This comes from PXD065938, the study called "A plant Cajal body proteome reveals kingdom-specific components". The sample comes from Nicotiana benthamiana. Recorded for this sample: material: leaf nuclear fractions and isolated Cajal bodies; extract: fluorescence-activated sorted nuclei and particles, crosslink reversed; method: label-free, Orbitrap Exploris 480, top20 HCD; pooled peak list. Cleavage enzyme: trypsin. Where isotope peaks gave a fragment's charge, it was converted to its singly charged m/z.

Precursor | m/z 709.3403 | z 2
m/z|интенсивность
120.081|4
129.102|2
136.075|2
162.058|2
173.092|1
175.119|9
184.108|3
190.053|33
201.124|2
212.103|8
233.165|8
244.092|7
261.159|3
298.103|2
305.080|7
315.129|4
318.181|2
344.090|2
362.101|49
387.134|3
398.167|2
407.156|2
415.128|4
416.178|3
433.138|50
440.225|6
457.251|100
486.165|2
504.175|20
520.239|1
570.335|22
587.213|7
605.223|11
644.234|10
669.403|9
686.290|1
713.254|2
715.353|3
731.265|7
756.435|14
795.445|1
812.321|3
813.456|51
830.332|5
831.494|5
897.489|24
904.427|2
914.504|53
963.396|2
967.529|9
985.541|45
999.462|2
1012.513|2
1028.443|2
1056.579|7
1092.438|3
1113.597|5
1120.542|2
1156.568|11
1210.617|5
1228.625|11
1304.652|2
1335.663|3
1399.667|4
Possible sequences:
1. (+42.01)-M(+15.99)DGAATGSVIPANR, confident, 99%
Modifications: acetylation on the N-terminus and oxidation on M1 | Monoisotopic mass: 1416.6667 Da | Precursor error: -0.5 ppm | Bond coverage: 11 of 13 | Source protein: RNA helicase (LOC104214871, A0A1U7VDB3) | Residues: 1-14 | Neutral mass: 1416.666 Da | Residues the ladder does not order: P11-N13
Annotated peaks:
y1: 175.119
y4: 457.251
y5: 570.335
y6: 669.403
y7: 756.435
y8: 813.456
y9: 914.504
y10: 985.541
y11: 1056.579
y12: 1113.597
y13: 1228.625
b1: 190.053
b2: 305.080
b3: 362.101
b4: 433.138
b5: 504.175
b6: 605.223
y4-NH3: 440.225
y8-H2O: 795.445
y10-H2O: 967.529
y13-H2O: 1210.617
b3-CH4SO: 298.103
b3-H2O: 344.090
b4-H2O: 415.128
b5-H2O: 486.165
b6-H2O: 587.213
b7-H2O: 644.234
b8-H2O: 731.265
b9-H2O: 830.332
a1: 162.058
internal-AT: 173.092
internal-DGA: 244.092
internal-DGAA: 315.129